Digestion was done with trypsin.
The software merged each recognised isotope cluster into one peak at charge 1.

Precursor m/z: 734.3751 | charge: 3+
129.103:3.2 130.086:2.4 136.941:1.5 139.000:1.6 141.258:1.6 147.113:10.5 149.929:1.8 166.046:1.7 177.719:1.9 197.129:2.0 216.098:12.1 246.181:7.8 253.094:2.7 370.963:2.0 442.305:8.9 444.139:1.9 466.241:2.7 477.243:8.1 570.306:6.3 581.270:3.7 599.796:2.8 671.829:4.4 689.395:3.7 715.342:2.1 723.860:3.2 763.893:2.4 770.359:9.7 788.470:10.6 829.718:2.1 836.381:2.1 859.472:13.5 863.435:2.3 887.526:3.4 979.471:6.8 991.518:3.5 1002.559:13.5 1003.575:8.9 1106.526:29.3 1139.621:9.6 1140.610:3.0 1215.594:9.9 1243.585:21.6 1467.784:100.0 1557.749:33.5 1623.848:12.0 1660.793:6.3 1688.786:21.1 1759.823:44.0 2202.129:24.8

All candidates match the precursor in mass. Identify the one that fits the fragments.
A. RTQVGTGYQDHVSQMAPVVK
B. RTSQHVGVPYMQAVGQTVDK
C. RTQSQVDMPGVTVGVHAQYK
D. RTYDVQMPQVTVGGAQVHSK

A = RTQVGTGYQDHVSQMAPVVK. How many b and y ions match? 12 for A, 1 for B, 1 for C and 1 for D.

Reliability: 0.99
Matched peaks: 1759.823 (b16), 1557.749 (b14), 1106.526 (b10), 1243.585 (b11), 1688.786 (b15), 859.472 (y8), 216.098 (int SQ), 147.113 (y1), 1215.594 (a11), 442.305 (y4), 246.181 (y2), 1660.793 (a15), 671.829 (b12^2+), 129.103 (y1-H2O), 253.094 (int DH), 130.086 (y1-NH3), 863.435 (b8), 836.381 (b15-NH3^2+), 715.342 (b13^2+), 197.129 (int PV)